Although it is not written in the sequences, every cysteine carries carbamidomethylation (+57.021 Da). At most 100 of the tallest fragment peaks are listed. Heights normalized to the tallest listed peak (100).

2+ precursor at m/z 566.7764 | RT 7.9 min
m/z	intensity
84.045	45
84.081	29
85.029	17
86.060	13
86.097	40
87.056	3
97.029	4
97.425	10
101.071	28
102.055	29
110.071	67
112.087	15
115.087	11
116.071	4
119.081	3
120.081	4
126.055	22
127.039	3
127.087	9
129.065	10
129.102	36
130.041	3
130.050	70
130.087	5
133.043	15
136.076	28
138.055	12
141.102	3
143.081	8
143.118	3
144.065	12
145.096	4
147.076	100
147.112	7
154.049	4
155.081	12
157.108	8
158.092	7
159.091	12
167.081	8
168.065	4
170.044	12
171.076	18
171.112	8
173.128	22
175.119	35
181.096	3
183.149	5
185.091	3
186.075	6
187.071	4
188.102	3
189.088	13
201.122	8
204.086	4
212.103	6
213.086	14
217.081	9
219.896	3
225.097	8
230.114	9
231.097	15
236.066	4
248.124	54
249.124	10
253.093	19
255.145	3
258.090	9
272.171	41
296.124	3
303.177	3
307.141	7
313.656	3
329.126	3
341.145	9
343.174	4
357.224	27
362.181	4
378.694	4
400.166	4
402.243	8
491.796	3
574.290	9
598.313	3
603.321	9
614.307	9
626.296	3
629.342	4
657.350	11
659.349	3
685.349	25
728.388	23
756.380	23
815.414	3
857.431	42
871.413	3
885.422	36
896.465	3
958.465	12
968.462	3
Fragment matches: y1 +Q at 147.076, y2 +T at 248.124, b2 +SI at 201.122, b3 +R at 357.224, b5 +PC at 614.307, b6 +A at 685.349, b6²⁺ at 343.174, b7 +A at 756.380, b7²⁺ at 378.694, b8 +E at 885.422, y1-H2O at 129.065, y1-NH3 at 130.050, y2-H2O at 230.114, y2-NH3 at 231.097, b9-H2O at 968.462, a2 at 173.128, a6 at 657.350, a7 at 728.388, a8 at 857.431, int(PCA) at 329.126, int(PCAA) at 400.166, immonium E-H2O at 84.045, immonium L/I at 86.097, immonium Q at 101.071, immonium E at 102.055, immonium R-NH3 at 112.087, immonium C(cam) at 133.043
Match: SIRPCAAETQ (firm)
Modified residues: only the fixed ones; Mass error: +3.5 ppm; Share of listed intensity explained: 49%; Source protein: Complement component C7 (C7, P10643); Taxon: Homo sapiens; Neutral mass: 1131.538 Da; Termini: one end was not made by the enzyme; Order not fixed by the main ion series: S1-I2, P4-C5

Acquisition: Sample: Homo sapiens. Proteins were proteolysed with trypsin. Note that the data were acquired on Q Exactive with HCD fragmentation.